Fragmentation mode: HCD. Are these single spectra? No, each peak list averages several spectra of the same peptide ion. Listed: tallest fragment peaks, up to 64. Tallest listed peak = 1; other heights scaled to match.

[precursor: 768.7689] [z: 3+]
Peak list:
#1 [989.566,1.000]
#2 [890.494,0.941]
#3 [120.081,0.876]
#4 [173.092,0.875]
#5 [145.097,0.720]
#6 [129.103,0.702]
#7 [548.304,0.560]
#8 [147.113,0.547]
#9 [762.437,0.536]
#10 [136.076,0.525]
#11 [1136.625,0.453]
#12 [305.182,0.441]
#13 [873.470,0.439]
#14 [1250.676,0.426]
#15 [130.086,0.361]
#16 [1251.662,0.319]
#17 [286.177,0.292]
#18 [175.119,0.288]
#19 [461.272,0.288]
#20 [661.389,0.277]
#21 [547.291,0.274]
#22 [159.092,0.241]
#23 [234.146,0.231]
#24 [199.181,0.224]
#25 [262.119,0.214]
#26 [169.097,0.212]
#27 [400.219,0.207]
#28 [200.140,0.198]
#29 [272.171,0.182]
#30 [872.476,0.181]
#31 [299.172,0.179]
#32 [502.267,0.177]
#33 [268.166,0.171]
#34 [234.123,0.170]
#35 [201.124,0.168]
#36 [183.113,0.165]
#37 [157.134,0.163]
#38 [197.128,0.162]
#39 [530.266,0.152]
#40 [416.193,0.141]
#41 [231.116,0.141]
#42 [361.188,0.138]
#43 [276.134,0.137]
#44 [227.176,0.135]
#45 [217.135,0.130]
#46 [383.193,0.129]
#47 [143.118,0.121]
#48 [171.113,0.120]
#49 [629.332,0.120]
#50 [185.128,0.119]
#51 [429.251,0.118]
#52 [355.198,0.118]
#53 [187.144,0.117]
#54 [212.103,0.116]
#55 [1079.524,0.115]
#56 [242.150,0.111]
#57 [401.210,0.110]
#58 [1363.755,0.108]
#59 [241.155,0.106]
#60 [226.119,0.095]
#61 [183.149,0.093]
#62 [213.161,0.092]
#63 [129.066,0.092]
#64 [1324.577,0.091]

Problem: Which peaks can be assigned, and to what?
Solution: y(1) +K (147.113), y(2) +S (234.146), y(3) +A (305.182), y(5) +GV (461.272), y(6) +S (548.304), y(7) +L (661.389), y(8) +T (762.437), y(9) +Q (890.494), y(10) +V (989.566), y(11) +F (1136.625), y(12) +N (1250.676), y(13) +L (1363.755), b(2) +VL (213.161), y(1)-H2O (129.103), y(1)-NH3 (130.086), y(9)-H2O (872.476), y(9)-NH3 (873.470), internal VA-CO (143.118), internal TA-CO (145.097), internal AL-CO (157.134), internal VA (171.113), internal TA (173.092), internal LS-H2O (183.113), internal AL (185.128), internal LL-CO (199.181), internal LS (201.124), internal LL (227.176), internal NF-CO (234.123), internal NF (262.119), internal TAL-H2O (268.166), internal TAL (286.177), internal ALN (299.172), internal NFV (361.188), internal TALN (400.219), internal LTGE (401.210), imm(F) (120.081), y(12) iso1 (1251.662)

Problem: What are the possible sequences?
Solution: VLLTGERTALNFVQTLSGVASK (high, 99%)

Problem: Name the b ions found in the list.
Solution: b2.

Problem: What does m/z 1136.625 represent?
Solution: Peak at m/z 1136.625, assigned y(11): the last 11 residues (FVQTLSGVASK), charge 1+.

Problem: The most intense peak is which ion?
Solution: m/z 989.566, ion y(10), the last 10 residues (VQTLSGVASK), charge 1+.

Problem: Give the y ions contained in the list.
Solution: y1, y2, y3, y5, y6, y7, y8, y9, y10, y11, y12 and y13.